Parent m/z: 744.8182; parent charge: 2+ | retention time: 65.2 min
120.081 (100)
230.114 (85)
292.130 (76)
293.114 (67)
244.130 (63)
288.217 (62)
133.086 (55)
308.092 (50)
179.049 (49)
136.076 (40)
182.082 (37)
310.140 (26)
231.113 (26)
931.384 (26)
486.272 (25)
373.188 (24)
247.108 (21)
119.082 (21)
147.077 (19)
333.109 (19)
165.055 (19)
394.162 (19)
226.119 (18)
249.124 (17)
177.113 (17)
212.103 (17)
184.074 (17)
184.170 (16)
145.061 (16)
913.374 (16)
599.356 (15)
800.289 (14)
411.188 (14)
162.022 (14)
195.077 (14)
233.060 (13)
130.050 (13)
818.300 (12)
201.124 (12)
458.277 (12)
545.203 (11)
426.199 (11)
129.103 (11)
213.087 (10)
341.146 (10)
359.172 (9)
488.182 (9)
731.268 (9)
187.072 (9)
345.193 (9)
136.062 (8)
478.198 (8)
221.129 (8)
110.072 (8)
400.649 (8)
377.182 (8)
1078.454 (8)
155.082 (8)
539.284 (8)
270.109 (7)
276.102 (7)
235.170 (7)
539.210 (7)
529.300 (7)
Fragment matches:
ion	m/z
Imm-F	120.081
Imm-Y	136.076
y1	182.082
b2	187.072
internal DGP	270.109
y2-18	292.130
y2-17	293.114
y2	310.140
b4	341.146
internal FTQ-18	359.172
internal FTQ	377.182
y3-17	394.162
y3	411.188
internal PDM(ox)Q	488.182
b6-64	539.210
b7	731.268
b8-18	800.289
b8	818.300
b9-18	913.374
b9	931.384
b10	1078.454
Shortlist:
1) ADGPDM(ox)QSLFTQY	confident, 99%
Modifications: oxidation on M6; Cleavages seen: 8 of 12; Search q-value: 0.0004; From protein: Apolipoprotein A-II (Apoa2, P09813); Observed mass: 1487.622 Da; Order not shown by the fragments: A1-D2, G3-P4, D5-Q7

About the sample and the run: Source species: Mus musculus. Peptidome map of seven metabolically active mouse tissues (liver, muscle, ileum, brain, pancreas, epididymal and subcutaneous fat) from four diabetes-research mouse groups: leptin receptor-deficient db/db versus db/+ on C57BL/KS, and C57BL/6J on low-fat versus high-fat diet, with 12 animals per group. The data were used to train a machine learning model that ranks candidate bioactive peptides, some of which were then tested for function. The workflow contained no protease digestion step. Dissociation method: HCD.